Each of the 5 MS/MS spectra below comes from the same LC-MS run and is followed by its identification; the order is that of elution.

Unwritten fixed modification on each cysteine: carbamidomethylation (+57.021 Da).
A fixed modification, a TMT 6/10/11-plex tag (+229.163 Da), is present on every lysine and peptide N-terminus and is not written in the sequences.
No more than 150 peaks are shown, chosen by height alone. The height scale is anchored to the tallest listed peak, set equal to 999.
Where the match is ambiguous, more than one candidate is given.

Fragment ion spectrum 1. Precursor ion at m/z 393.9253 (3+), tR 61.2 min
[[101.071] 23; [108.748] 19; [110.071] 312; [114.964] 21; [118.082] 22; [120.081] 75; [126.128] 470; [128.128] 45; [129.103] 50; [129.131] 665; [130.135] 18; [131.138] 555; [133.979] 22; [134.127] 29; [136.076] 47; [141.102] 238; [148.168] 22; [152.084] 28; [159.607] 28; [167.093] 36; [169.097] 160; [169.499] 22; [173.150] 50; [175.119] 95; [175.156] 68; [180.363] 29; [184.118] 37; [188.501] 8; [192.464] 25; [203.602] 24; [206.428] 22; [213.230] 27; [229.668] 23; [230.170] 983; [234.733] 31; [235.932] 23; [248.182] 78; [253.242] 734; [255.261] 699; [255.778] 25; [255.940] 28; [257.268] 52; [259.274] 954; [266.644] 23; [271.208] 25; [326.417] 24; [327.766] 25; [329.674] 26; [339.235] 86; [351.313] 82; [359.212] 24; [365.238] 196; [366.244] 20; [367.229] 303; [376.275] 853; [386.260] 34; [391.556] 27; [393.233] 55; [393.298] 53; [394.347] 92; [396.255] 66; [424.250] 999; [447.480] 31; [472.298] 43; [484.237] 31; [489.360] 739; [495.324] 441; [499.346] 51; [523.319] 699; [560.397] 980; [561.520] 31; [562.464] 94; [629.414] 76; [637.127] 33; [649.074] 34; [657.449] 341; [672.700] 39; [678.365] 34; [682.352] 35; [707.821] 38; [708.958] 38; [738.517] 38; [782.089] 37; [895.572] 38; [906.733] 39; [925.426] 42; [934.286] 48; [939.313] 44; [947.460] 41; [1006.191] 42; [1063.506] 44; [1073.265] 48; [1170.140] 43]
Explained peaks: y1 376.275, y2 489.360, y3 560.397, y4 657.449, b1 367.229, b1 2+ 184.118, b2 424.250, b3 523.319, a1 339.235, a2 396.255, a3 495.324, internal PA-CO 141.102, internal PA 169.097, imm(H) 110.071, whole tag 230.170, reporter ion 126.128, reporter ion 128.128, reporter ion 129.131, reporter ion 130.135, reporter ion 131.138
Assignment: HGVPALK (confidence 0.99)
Monoisotopic mass: 1178.7541 Da; From protein: SCP domain-containing protein (MGAL_10B029064, A0A8B6EJQ6); Observed mass: 1178.754 Da; Residues whose order the peaks leave open: none

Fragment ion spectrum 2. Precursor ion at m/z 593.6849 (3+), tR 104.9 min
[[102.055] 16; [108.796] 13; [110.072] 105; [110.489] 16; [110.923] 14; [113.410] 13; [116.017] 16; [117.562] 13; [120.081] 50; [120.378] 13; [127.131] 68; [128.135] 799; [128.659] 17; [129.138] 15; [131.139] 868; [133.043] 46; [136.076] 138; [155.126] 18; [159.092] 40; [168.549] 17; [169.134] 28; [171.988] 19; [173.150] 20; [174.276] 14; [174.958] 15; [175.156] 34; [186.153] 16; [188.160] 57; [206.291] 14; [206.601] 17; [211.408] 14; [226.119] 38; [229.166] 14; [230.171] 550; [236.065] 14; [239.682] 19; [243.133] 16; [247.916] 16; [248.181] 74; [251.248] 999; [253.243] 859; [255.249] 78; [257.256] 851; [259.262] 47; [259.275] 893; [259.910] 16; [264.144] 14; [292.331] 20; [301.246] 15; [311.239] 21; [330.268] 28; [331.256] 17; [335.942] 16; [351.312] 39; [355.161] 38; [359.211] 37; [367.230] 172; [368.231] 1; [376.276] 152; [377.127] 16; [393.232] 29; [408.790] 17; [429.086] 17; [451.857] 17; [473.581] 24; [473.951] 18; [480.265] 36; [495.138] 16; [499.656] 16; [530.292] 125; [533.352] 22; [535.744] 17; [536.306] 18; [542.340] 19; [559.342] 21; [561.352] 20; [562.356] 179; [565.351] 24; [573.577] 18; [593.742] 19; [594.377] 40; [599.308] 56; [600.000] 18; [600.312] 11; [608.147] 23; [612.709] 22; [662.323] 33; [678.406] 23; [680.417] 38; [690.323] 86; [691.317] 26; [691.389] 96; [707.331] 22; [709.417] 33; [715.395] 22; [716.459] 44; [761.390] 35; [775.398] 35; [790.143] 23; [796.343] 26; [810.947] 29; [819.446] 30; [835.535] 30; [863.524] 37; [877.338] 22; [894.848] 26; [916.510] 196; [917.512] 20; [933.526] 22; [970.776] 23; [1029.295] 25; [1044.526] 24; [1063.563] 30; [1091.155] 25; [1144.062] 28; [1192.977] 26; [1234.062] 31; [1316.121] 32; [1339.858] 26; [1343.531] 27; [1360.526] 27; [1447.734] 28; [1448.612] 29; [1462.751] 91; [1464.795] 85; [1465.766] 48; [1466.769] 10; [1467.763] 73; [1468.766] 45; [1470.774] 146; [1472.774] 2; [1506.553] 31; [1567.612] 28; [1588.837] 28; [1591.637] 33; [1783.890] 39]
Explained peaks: y1 376.276, y2 562.356, y3 691.389, y4 819.446, y5 916.510, y6 1063.563, b1 359.211, b2 716.459, b3 863.524, b5-NH3 2+ 536.306, a3 835.535, imm(E) 102.055, imm(F) 120.081, imm(W) 159.092, reporter ion 127.131, reporter ion 128.135, reporter ion 129.138, reporter ion 131.139, y5 isotope 917.512
Assignment: EKFPQEWK (confidence 0.90)
Monoisotopic mass: 1778.0335 Da; Observed mass: 1778.033 Da; Residues whose order the peaks leave open: none

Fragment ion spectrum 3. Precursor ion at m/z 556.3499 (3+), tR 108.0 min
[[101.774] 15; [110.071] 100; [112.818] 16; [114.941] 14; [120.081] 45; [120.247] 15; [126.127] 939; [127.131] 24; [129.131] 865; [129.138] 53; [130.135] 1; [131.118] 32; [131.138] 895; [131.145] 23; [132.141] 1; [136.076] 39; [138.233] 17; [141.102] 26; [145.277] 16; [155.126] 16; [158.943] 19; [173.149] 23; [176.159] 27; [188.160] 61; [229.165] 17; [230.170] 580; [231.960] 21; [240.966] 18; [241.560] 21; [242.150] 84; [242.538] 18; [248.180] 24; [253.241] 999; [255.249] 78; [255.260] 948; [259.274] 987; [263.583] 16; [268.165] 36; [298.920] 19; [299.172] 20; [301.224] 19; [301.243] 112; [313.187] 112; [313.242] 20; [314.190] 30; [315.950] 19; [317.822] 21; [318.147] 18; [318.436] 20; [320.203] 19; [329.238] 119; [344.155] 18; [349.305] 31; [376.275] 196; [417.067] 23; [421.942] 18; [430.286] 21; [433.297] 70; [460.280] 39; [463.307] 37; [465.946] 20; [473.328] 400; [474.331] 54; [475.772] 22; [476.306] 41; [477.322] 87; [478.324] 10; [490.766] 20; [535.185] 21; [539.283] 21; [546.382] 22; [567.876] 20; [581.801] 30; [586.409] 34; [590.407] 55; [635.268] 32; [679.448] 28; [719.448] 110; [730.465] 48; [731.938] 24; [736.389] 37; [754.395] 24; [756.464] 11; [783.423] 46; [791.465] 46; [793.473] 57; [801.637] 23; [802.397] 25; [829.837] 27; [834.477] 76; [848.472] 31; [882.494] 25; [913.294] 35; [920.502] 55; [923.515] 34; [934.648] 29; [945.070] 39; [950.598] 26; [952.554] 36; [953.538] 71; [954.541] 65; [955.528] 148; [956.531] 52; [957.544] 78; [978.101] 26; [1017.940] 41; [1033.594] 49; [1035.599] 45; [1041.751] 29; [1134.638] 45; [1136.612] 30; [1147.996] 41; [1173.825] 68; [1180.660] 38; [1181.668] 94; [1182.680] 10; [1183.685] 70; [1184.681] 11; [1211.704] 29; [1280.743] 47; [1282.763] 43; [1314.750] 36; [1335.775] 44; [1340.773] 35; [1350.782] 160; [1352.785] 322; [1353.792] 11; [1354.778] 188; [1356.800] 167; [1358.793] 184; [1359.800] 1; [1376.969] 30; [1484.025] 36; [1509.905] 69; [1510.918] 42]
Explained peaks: y1 376.275, y2 477.322, y3 590.407, y4 719.448, y5 834.477, b1 329.238, b2 476.306, a1 301.243, imm(F) 120.081, whole tag 230.170, reporter ion 126.127, reporter ion 127.131, reporter ion 129.131, reporter ion 129.138, reporter ion 130.135, reporter ion 131.138, reporter ion 131.145, reporter ion isotope 132.141, y2 isotope 478.324
Assignment: VFKDELTK (confidence 0.90)
Monoisotopic mass: 1666.0274 Da; From protein: Coiled-coil domain-containing protein 170 (MGAL_10B083858, A0A8B6BSQ3); Observed mass: 1666.028 Da; Residues whose order the peaks leave open: none

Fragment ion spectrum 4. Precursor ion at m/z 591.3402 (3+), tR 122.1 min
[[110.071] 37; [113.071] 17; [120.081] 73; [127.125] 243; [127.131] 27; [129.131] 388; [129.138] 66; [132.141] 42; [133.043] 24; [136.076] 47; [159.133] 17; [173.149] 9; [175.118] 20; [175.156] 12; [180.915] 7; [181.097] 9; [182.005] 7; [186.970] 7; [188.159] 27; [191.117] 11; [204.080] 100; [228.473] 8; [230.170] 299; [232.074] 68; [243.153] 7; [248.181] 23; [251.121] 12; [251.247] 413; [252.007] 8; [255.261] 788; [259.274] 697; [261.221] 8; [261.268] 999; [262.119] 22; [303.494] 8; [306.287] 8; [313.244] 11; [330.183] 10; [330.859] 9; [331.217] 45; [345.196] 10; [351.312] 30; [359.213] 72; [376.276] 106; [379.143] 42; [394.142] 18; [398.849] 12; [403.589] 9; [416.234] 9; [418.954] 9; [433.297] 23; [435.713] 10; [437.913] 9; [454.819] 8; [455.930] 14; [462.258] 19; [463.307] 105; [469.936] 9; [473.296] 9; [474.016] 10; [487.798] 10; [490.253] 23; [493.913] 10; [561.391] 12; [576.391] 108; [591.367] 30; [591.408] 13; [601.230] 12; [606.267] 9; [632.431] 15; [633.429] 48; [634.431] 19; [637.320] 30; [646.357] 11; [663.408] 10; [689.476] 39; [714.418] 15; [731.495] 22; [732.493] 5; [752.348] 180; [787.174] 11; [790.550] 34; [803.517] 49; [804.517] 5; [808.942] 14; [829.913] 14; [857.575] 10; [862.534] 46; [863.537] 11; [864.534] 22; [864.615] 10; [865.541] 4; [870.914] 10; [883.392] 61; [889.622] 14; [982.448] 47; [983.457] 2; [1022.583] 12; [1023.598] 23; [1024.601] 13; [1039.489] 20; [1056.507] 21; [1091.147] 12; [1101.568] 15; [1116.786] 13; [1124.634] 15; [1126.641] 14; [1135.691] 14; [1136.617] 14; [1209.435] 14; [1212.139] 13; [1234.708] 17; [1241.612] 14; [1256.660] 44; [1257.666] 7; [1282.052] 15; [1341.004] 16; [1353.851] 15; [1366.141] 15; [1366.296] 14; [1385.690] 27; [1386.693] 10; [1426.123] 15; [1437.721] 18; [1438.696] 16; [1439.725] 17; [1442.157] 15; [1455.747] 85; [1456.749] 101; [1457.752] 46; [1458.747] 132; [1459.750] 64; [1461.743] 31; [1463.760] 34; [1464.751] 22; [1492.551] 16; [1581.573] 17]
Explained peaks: y1 376.276, y3 790.550, y4 889.622, y6 1135.691, b1 359.213, b2 490.253, b3 637.320, b4 752.348, b5 883.392, b6 982.448, a1 331.217, a2 462.258, imm(F) 120.081, whole tag 230.170, reporter ion 127.125, reporter ion 127.131, reporter ion 129.131, reporter ion 129.138, b6 isotope 983.457
Assignment: EMFDMVGKK (confidence 0.90)
Monoisotopic mass: 1770.9981 Da; From protein: Uncharacterized protein (MGAL_10B024051, A0A8B6H8Q8); Observed mass: 1770.999 Da; Residues whose order the peaks leave open: G7-K8

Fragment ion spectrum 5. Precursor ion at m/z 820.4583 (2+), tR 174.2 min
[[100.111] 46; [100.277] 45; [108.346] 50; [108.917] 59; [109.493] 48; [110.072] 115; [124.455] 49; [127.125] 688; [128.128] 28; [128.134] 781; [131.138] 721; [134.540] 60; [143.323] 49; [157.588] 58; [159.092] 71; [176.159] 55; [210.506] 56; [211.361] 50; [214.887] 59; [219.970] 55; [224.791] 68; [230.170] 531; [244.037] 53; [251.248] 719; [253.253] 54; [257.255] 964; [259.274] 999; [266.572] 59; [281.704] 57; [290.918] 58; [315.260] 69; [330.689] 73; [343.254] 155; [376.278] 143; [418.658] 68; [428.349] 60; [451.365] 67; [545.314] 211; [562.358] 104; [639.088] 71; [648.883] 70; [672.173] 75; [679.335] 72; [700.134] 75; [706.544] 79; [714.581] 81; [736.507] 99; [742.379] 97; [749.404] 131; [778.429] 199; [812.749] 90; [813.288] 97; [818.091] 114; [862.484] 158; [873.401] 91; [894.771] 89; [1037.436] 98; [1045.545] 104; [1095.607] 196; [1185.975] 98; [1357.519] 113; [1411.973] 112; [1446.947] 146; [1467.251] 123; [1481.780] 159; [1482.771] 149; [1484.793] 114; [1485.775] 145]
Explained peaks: y1 376.278, y2 562.358, y4 778.429, y7 1095.607, b1 343.254, b3 545.314, b5 749.404, b6 862.484, a1 315.260, imm(W) 159.092, whole tag 230.170, reporter ion 127.125, reporter ion 128.128, reporter ion 128.134, reporter ion 131.138
Assignment: ISDFGLSEWK (confidence 0.99)
Monoisotopic mass: 1638.9023 Da; From protein: Receptor-interacting serine/threonine-protein kinase 1 (MGAL_10B040088, A0A8B6D6Q9); Observed mass: 1638.902 Da; Residues whose order the peaks leave open: S2-D3, F4-G5, S7-E8

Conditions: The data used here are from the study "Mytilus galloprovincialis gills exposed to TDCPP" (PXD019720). Sample origin: Mytilus galloprovincialis. Recorded for this sample: run type: fraction series; material: gills; mixed conditions: control, solvent control (acetone) and TDCPP 10 µg/L at 7 and 28 days; extract: high pH reversed-phase peptide fraction; fraction: fraction 6. Proteins were subjected to digestion with trypsin. The instrument was LTQ Orbitrap Elite.